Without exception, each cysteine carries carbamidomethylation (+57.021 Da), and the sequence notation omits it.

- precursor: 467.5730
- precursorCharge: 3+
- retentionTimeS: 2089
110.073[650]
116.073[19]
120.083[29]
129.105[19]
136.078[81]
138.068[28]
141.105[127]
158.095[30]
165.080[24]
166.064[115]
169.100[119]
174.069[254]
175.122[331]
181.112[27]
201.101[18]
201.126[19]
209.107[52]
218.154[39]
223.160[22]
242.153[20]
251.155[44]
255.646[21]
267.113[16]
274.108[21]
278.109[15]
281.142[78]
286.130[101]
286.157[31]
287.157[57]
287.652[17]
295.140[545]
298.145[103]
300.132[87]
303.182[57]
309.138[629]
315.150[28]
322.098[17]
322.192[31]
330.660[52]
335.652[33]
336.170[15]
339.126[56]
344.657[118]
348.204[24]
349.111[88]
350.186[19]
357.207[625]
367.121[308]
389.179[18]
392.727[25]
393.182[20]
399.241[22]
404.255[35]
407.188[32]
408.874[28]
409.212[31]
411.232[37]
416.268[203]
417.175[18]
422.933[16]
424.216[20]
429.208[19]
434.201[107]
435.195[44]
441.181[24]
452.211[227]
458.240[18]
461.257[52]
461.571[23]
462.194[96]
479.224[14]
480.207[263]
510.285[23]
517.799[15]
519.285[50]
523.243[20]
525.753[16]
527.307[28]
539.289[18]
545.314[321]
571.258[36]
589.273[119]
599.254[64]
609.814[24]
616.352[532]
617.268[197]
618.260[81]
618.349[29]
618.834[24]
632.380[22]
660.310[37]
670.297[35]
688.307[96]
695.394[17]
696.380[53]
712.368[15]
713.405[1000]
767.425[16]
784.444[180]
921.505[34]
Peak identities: 175.122: y1+, 303.182: y2+, 416.268: y3+, 545.314: y4+, 616.352: y5+, 713.405: y6+, 357.207: y6++, 784.444: y7+, 392.727: y7++, 921.505: y8+, 461.257: y8++, 517.799: y9++, 158.095: y1-NH3+, 286.157: y2-NH3+, 399.241: y3-NH3+, 527.307: y4-H2O+, 695.394: y6-H2O+, 696.380: y6-NH3+, 348.204: y6-H2O++, 767.425: y7-NH3+, 141.105: int. AP-CO, 169.100: int. AP, 181.112: int. HA-CO, 209.107: int. HA, 223.160: int. LH-CO, 242.153: int. LQ, 251.155: int. LH, 298.145: int. PAE, 322.192: int. LHA, 411.232: int. PAEL, 539.289: int. PAELQ, 110.073: H immonium
Best candidate: (+43.01)-HWLHAPAELQR
Estimated probability: 0.99
PTMs: carbamylation on the N-terminus | Elemental formula: C63H93N21O16 | Monoisotopic mass: 1399.7109 Da | Cleavages seen: 9 of 10 | Residues the ladder does not order: H1-W2

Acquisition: The sample derives from Homo sapiens. Digestion protease: trypsin. Method used for fragmentation: HCD.